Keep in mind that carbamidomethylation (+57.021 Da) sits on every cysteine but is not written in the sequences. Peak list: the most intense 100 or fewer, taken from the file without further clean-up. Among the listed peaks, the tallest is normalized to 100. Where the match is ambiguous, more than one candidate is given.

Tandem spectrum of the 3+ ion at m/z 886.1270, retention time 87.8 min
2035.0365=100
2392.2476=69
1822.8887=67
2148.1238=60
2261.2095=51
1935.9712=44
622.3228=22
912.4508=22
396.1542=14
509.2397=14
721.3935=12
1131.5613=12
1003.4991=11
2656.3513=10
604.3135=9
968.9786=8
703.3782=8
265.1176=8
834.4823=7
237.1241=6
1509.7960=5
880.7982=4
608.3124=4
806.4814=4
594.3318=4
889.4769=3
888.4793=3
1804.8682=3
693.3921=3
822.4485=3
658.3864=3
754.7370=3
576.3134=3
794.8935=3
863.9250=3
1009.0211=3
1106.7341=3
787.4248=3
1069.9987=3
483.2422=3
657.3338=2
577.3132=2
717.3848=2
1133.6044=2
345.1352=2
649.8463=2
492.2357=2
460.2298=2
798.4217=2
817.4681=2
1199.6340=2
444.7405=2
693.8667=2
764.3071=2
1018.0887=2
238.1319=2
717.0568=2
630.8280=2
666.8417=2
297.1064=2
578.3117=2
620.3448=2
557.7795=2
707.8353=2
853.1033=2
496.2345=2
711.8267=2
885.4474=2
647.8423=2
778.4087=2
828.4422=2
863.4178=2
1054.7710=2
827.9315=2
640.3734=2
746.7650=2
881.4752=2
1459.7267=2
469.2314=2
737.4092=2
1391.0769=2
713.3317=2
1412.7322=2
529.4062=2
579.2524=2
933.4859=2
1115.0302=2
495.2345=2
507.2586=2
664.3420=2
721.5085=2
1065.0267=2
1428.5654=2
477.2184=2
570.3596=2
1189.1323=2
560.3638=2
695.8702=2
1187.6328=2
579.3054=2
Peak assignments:
ion	m/z
y5	658.3864
y6	787.4248
y7	888.4793
y7++	444.7405
y8	1003.4991
y9	1131.5613
y13	1459.7267
y14++	794.8935
y15++	863.4178
y16	1822.8887
y17	1935.9712
y18	2035.0365
y19	2148.1238
y20	2261.2095
y21	2392.2476
b2	265.1176
b3	396.1542
b4	509.2397
b5	622.3228
b6	721.3935
b7	834.4823
b13	1412.7322
y5-H2O	640.3734
y9-NH3++	557.7795
y11-H2O++	657.3338
y16-H2O	1804.8682
y18-H2O++	1009.0211
y21-H2O++	1187.6328
b5-H2O	604.3135
b6-H2O	703.3782
a2	237.1241
a5	594.3318
a7	806.4814
precursor	2656.3513
internal PHEGAS	579.2524
y15++ isotope	863.9250
y7 isotope	889.4769
Putative IDs:
  TYMLLVLPHEGASLQDTEEQLLR (confidence 99%)
Intensity explained: 78% | Observed mass: 2655.359 Da | Order taken from the database: T1-Y2, G11-S13, E19-R23

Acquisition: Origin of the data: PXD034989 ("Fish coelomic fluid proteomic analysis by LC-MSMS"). Digestion enzyme: trypsin. For these measurements the instrument was timsTOF Pro.